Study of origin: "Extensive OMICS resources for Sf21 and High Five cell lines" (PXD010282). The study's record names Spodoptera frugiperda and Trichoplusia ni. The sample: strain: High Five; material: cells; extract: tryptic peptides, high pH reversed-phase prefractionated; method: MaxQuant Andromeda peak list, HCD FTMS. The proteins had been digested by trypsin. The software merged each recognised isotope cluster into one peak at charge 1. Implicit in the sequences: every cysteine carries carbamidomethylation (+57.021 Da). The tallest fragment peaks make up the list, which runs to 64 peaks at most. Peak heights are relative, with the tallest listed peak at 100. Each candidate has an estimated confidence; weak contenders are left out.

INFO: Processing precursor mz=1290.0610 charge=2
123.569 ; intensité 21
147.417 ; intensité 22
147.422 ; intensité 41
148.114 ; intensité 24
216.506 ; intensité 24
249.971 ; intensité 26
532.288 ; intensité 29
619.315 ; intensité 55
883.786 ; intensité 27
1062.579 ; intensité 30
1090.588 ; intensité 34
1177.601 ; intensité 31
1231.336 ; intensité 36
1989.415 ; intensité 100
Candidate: TGGSSYSDNM(ox)EEQSATSLVSAASQR [low, 60%]
Assignments:
y5: 532.288
y6: 619.315
y11: 1090.588
y12: 1177.601